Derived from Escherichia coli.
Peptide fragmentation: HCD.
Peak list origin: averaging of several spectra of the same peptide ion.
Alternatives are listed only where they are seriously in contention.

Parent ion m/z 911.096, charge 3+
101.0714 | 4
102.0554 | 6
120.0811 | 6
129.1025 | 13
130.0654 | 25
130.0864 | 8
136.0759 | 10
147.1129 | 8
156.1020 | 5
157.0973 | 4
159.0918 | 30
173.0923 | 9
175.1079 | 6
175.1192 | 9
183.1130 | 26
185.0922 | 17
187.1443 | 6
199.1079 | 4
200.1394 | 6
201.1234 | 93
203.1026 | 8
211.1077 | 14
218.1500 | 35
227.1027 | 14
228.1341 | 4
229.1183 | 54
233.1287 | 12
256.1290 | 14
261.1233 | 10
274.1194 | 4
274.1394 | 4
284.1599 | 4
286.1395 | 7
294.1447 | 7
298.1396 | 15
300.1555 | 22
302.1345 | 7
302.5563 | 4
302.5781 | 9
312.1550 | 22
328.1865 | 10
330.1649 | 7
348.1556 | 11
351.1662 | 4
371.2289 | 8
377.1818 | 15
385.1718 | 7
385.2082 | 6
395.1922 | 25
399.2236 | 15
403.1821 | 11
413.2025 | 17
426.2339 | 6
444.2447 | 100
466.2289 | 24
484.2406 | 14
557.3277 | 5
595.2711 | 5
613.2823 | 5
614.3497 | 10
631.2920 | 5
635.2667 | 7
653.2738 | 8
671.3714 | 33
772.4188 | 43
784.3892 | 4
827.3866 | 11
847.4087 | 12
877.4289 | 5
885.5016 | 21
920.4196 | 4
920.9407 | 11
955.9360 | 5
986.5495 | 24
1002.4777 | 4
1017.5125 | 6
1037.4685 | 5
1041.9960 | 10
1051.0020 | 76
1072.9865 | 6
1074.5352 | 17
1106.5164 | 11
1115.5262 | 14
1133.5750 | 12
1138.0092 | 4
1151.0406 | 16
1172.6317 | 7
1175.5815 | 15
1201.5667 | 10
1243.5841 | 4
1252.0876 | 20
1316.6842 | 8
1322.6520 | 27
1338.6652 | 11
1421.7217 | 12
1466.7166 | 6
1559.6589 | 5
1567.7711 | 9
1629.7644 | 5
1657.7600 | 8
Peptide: EVTTAEAYSW[Trioxidation]TQGSWTLTGGLPEAK (prob. 0.99)
Elemental formula: C120H179N29O44
Matched intensity: 64%
Bonds covered: 16 of 24
From protein: Carbamoyl phosphate synthase small chain (carA, P0A6F1)
Species: Escherichia coli
Peak labels:
147.11 → y1
218.15 → y2
444.24 → y4
557.33 → y5
614.35 → y6
671.37 → y7
772.42 → y8
885.50 → y9
986.55 → y10
1172.63 → y11
1316.68 → y13
1051.00 → y19 2+
1115.53 → y20 2+
1151.04 → y21 2+
1201.57 → y22 2+
1252.09 → y23 2+
229.12 → b2
330.16 → b3
631.29 → b6
1559.66 → b14
129.10 → y1-H2O
130.09 → y1-NH3
200.14 → y2-H2O
426.23 → y4-H2O
1042.00 → y19-H2O 2+
1106.52 → y20-H2O 2+
1243.58 → y23-NH3 2+
211.11 → b2-H2O
312.16 → b3-H2O
413.20 → b4-H2O
484.24 → b5-H2O
613.28 → b6-H2O
102.06 → a1
201.12 → a2
173.09 → internal TA
175.11 → internal TT-CO
185.09 → internal TT-H2O
199.11 → internal PE-CO
203.10 → internal TT
227.10 → internal PE
228.13 → internal GGL
256.13 → internal TTA-H2O
274.12 → internal SW
274.14 → internal TTA
298.14 → internal PEA
302.13 → internal TAE
403.18 → internal TTAE
101.07 → imm. Q
136.08 → imm. Y
159.09 → imm. W